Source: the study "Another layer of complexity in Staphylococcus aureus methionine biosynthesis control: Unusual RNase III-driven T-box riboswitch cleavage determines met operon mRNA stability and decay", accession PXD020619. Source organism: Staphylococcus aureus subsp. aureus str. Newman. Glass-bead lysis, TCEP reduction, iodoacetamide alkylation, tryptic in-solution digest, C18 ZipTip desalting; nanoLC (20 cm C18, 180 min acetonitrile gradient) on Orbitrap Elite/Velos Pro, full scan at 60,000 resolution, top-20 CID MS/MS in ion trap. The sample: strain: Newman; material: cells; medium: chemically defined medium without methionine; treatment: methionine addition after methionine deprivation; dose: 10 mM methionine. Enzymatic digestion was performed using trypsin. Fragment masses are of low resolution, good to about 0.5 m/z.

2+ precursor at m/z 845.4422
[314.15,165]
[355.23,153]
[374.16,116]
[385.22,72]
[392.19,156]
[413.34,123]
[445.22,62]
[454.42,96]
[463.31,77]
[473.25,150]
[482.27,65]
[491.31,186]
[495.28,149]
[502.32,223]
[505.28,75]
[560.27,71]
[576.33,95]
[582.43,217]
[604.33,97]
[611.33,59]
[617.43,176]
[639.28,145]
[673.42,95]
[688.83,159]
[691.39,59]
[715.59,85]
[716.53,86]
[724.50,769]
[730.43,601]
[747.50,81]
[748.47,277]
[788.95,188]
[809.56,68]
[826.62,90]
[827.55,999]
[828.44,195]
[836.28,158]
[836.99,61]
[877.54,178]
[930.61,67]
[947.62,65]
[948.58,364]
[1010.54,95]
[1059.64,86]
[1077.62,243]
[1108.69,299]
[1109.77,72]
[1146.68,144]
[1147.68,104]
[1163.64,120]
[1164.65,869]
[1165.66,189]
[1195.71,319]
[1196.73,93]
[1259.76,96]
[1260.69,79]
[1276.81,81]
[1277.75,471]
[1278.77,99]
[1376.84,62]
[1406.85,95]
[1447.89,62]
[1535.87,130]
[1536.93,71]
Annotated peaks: 495.28: y4 | 582.43: y5 | 748.47: y6 | 877.54: y7 | 948.58: y8 | 1077.62: y9 | 1164.65: y10 | 1277.75: y11 | 1376.84: y12 | 1447.89: y13 | 788.95: y14^2 | 314.15: b3 | 413.34: b4 | 1108.69: b10 | 1195.71: b11 | 1406.85: b13 | 1535.87: b14 | 730.43: y6-H2O | 930.61: y8-H2O | 1059.64: y9-H2O | 1146.68: y10-H2O | 1259.76: y11-H2O | 715.59: y13-H2O^2 | 385.22: a4 | 724.50: y13^2 or b7-H2O | 1109.77: b10 iso1 | 1147.68: y10-H2O iso1 | 1165.66: y10 iso1 | 1196.73: b11 iso1 | 1278.77: y11 iso1 | 1536.93: b14 iso1
ID: IEAVLSEAER(+10.01)SPNEK(+8.01)
P(correct): 0.99
Mods: a heavy SILAC label on R10 and a heavy SILAC label on K15
Elemental formula: C58[13C]12H118N14[15N]6O27
Explained intensity: 60%
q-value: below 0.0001
Taxon: Staphylococcus aureus
Residues whose order the peaks leave open: P12-N13